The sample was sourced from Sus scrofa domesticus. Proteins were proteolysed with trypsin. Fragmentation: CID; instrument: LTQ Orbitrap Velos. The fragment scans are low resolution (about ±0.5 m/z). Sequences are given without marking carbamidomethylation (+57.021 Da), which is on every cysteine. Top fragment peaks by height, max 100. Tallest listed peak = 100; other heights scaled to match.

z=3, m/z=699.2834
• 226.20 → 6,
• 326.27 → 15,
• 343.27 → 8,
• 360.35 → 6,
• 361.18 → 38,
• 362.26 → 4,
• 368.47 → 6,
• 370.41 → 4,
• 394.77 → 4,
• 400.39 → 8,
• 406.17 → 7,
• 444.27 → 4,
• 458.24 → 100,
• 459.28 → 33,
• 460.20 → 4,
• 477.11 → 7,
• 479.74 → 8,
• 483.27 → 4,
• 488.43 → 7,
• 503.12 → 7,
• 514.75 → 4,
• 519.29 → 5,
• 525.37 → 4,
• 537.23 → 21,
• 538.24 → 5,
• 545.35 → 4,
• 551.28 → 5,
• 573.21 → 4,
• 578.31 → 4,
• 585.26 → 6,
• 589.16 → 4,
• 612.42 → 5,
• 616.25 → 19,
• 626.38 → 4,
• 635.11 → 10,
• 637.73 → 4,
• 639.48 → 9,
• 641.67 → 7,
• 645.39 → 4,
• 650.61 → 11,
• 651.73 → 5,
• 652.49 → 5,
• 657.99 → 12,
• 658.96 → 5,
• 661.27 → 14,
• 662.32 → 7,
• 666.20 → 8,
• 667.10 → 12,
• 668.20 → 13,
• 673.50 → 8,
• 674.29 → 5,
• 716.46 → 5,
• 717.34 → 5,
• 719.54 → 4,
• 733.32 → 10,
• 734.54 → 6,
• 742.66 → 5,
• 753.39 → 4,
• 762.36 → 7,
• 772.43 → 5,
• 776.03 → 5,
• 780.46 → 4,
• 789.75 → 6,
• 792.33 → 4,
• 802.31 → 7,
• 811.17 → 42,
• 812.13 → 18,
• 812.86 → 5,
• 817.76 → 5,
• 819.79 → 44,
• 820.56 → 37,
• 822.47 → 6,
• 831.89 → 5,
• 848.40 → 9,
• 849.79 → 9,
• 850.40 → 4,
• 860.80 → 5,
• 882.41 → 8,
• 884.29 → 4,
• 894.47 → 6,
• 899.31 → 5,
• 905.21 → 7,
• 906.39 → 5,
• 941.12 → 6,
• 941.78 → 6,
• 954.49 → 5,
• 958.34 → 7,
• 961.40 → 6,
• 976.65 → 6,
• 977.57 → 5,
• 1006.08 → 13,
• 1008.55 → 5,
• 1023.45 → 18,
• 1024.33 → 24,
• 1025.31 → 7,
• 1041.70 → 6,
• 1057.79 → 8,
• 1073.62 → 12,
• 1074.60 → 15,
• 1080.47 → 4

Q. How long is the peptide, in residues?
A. Peptide length = 16 residues.

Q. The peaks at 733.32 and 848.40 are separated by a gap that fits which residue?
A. Between the peaks lies a gap of 115.08, matching aspartate (D), for which the residue mass is 115.03.

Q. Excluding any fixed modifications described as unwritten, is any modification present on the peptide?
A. No, nothing to report.

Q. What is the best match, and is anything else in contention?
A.
1) QRDCSSCEPKDCDWRP | 99%

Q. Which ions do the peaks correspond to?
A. 458.24 y3, 459.28 y3 isotope, 537.23 y8++, 616.25 b10-NH3++ or b10-H2O++, 661.27 b15+++, 733.32 y5, 762.36 b12++, 819.79 b13++, 848.40 y6, 894.47 b7, 1023.45 b8, 1073.62 y8

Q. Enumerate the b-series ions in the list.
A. b7, b8, b12, b13 and b15.

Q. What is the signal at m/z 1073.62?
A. The peak at m/z 1073.62 comes from y8, that is, the last 8 residues (PKDCDWRP), charge 1+.

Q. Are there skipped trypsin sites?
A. Missed cleavages: 2; C-terminal to R2 and K10.

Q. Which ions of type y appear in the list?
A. y3, y5, y6 and y8.